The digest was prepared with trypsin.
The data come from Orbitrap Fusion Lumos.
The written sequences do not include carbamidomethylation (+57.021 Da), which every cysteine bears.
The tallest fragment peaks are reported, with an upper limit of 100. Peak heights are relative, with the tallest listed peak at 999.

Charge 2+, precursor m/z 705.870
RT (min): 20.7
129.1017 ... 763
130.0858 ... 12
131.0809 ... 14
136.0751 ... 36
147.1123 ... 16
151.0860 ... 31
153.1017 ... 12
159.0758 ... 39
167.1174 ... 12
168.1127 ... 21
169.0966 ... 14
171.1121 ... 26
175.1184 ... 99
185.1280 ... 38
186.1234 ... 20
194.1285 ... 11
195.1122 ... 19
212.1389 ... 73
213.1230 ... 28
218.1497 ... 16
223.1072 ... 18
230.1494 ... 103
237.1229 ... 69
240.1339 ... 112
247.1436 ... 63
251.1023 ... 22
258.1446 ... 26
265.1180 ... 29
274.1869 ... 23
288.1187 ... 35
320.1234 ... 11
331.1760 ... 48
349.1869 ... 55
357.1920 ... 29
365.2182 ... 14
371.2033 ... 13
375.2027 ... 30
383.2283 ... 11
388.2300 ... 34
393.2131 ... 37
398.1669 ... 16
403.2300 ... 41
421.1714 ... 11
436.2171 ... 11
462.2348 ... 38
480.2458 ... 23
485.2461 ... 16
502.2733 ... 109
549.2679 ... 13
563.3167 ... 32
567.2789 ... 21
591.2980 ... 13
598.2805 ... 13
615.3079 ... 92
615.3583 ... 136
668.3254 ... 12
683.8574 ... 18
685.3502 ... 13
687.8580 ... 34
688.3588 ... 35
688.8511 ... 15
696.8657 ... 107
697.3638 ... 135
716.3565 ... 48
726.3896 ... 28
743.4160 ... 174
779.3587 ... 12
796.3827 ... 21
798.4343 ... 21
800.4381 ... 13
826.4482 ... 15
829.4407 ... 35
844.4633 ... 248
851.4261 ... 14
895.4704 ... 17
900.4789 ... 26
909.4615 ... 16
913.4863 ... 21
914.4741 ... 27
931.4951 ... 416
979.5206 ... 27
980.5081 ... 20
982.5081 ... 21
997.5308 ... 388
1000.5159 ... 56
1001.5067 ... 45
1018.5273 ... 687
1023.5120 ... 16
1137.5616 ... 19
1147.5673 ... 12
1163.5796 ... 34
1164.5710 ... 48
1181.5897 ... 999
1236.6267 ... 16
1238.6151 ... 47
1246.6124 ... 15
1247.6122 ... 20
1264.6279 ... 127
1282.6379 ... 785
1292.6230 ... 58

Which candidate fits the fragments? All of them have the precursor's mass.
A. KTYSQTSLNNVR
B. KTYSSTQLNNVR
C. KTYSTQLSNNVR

KTYSSTQLNNVR, listed as B. Match counts for b and y ions: 18 for A, 22 for B and 16 for C.

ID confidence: 99%
Peak assignments:
1181.5897  y10
1282.6379  y11
1018.5273  y9
931.4951  y8
844.4633  y7
743.4160  y6
615.3583  y5
697.3638  precursor-NH3^2
1264.6279  y11-H2O
502.2733  y4
696.8657  precursor-H2O^2
230.1494  b2
175.1184  y1
212.1389  b2-H2O
237.1229  int TY-CO
1000.5159  y9-H2O
1164.5710  y10-NH3
1001.5067  y9-NH3
462.2348  b4-H2O
393.2131  b3
136.0751  Imm-Y
1163.5796  y10-H2O
388.2300  y3
375.2027  b3-H2O
265.1180  int TY
726.3896  y6-NH3
213.1230  b2-NH3
914.4741  y8-NH3
480.2458  b4
274.1869  y2
251.1023  int YS
567.2789  b5
796.3827  b7
913.4863  y8-H2O
1137.5616  b10
223.1072  int YS-CO
909.4615  b8
1023.5120  b9
485.2461  y4-NH3
1236.6267  b11
826.4482  y7-H2O
365.2182  a3
549.2679  b5-H2O
591.2980  y10^2
371.2033  y3-NH3
668.3254  b6
779.3587  b7-NH3